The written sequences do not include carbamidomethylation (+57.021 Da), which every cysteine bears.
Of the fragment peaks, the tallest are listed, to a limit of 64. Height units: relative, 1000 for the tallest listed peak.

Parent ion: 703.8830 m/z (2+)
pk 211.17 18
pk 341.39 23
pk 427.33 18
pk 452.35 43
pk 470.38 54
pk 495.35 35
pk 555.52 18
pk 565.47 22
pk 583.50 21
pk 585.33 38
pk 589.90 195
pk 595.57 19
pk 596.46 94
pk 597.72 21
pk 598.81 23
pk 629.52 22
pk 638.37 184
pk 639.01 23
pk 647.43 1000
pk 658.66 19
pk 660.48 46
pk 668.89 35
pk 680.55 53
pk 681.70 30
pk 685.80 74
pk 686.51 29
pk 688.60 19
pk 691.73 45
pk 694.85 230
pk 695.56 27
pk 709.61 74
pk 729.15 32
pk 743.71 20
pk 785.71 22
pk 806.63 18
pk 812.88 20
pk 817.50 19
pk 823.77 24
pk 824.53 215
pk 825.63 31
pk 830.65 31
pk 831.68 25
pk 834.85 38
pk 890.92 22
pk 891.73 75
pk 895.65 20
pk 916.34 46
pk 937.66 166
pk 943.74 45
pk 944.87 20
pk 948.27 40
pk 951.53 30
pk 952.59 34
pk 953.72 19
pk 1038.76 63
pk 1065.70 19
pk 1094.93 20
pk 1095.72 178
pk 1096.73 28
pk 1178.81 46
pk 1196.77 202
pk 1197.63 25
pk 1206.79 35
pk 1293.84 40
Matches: {"IPTGTIDITYFR[+10.0083]": "99%"}
Modifications: a heavy SILAC label on R12; Elemental formula: C59[13C]6H101N11[15N]4O19; Bonds covered: 9 of 11; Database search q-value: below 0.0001; Source protein: Bifunctional protein PyrR (pyrR, A6QG99); Organism: Staphylococcus aureus; Stretches of unproven order: Y10-R12
Matched peaks: 495.35 is y3 +YFR[+10.0083], 596.46 is y4 +T, 709.61 is y5 +I, 824.53 is y6 +D, 937.66 is y7 +I, 1038.76 is y8 +T, 1095.72 is y9 +G, 1196.77 is y10 +T, 1293.84 is y11 +P, 647.43 is y11++, 470.38 is b5, 583.50 is b6 +I, 1178.81 is y10-H2O, 589.90 is y10-H2O++, 638.37 is y11-H2O++, 452.35 is b5-H2O, 565.47 is b6-H2O, 680.55 is b7-H2O, 341.39 is a4, 694.85 is parent-H2O++, 681.70 is b7-H2O 13C, 825.63 is y6 13C, 1096.73 is y9 13C, 1197.63 is y10 13C

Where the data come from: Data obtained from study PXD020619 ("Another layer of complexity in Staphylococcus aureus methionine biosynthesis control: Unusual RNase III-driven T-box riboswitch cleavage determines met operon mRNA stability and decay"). The sample derives from Staphylococcus aureus subsp. aureus str. Newman. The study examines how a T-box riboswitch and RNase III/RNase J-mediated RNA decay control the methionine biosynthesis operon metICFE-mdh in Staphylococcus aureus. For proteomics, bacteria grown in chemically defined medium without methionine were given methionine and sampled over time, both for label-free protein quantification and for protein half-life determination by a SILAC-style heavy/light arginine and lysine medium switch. The digestion used trypsin. For these spectra the fragmentation method was CID. Low-resolution MS/MS; allow 0.5 m/z on fragment masses.